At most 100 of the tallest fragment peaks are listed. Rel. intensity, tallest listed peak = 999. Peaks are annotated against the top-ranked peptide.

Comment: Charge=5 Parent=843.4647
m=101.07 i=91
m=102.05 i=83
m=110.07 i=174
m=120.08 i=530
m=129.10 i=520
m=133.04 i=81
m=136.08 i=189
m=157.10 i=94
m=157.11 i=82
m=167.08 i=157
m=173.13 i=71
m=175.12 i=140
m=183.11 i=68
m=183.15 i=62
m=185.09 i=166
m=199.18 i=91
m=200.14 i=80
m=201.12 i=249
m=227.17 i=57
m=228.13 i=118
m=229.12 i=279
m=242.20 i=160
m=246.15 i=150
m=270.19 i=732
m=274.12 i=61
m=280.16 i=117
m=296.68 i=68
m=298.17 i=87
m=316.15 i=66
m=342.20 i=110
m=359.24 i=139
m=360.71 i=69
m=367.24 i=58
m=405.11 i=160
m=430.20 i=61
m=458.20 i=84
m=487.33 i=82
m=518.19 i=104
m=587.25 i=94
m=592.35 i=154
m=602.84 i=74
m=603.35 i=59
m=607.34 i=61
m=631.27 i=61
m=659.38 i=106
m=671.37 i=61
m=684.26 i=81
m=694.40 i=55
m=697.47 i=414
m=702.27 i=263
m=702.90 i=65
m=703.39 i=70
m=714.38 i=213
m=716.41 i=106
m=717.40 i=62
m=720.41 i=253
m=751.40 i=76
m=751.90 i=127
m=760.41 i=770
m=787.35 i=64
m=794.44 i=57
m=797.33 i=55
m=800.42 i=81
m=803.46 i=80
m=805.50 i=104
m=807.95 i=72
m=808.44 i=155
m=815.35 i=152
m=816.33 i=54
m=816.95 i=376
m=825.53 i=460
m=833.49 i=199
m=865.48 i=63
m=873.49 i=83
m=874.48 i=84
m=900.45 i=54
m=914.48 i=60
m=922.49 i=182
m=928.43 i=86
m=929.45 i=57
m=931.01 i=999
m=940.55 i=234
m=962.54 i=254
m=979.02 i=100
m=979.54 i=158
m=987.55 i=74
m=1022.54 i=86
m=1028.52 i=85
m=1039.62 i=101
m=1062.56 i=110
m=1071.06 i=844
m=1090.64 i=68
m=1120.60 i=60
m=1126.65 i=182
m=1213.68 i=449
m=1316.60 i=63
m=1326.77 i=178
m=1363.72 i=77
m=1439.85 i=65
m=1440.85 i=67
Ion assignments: 101.07 imm. Q, 102.05 imm. E, 133.04 imm. C(cam), 157.10 int. PS-CO, 157.11 y1-H2O, 167.08 int. PS-H2O, 173.13 int. LS-CO, 175.12 y1, 183.11 int. LS-H2O, 185.09 int. PS, 199.18 int. LI-CO, 200.14 int. NL-CO, 201.12 int. LS, 227.17 int. LI, 228.13 int. NL, 229.12 int. DL, 242.20 a2, 246.15 y2, 270.19 b2, 274.12 int. LC(cam), 280.16 int. PSL-H2O, 296.68 b5^2, 298.17 int. PSL, 316.15 int. LSD, 342.20 int. DLI, 359.24 y3, 360.71 b6^2, 367.24 b3, 405.11 int. C(cam)ED, 458.20 int. PSLC(cam), 487.33 y4, 518.19 int. LC(cam)ED, 587.25 int. PSLC(cam)E, 592.35 b5, 602.84 b10^2, 607.34 y11^2, 659.38 b11^2, 697.47 y6, 702.27 int. PSLC(cam)ED, 702.90 b12^2, 703.39 b12^2+i, 714.38 y19^3, 720.41 b6, 751.40 b13-H2O^2, 751.90 b13-NH3^2, 760.41 b13^2, 805.50 a7, 807.95 b14-H2O^2, 808.44 b14-NH3^2, 816.95 b14^2, 825.53 y7, 833.49 b7, 873.49 b15^2, 931.01 b16^2, 940.55 y8, 962.54 b8, 979.02 y17^2, 987.55 b17^2, 1022.54 y18^2, 1039.62 y9, 1071.06 y19^2, 1120.60 y20^2, 1126.65 y10, 1213.68 y11, 1326.77 y12, 1439.85 y13, 1440.85 y13+i
Potential peptides:
* RLPPQQIEKNLSDLIDLVPSLC(cam)EDLLSSVDQPLKIAR (confidence 99%)
Calculated monoisotopic mass: 4212.2828 Da; Precursor mass error: +1.0 ppm; Explained intensity: 76%; Cleavages seen: 29 of 36; Order taken from the database: R1-L2, P4-Q5, K9-N10, L21-D24, P32-L33

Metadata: Taxon: Homo sapiens. Peptides were produced with trypsin as the protease. Ions fragmented via HCD.